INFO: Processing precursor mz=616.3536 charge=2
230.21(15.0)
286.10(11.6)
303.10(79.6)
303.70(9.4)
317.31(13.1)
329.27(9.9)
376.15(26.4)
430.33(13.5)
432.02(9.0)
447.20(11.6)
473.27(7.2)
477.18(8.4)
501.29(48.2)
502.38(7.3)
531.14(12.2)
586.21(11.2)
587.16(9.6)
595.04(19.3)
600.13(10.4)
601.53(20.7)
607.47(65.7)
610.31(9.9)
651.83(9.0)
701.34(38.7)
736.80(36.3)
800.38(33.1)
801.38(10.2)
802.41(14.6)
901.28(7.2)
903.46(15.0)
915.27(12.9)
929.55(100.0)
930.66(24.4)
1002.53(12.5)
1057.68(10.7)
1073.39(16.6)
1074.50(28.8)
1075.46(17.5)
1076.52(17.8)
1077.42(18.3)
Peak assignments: 303.10 y2 +QR; 432.02 y3 +E; 802.41 y6 +ALW; 915.27 y7 +L; 317.31 b1 +(tmt)-S; 430.33 b2 +L; 501.29 b3 +A; 800.38 b5 +LW; 929.55 b6 +E; 1057.68 b7 +Q; 286.10 y2-NH3; 473.27 a3; 901.28 a6; 607.47 parent-H2O(2+); 502.38 b3 isotope; 801.38 b5 isotope; 930.66 b6 isotope
Peptide: (tmt)-SLALWEQR 0.98
Precursor mass error: +0.2 ppm
Intensity explained: 55%
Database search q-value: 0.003
Species: Mus musculus
Order taken from the database: L4-W5

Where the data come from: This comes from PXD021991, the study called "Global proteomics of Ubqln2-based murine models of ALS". Species listed for the study: Homo sapiens and Mus musculus. Conditions of this sample: material: hippocampus; tmt channels: Ubqln2 knockout and wild type littermates mixed; method: TMT10-plex SPS-MS3, Orbitrap Fusion; fraction: 1. Proteins were subjected to digestion with trypsin. Peptides were fragmented with CID. Low-resolution MS/MS; allow 0.5 m/z on fragment masses.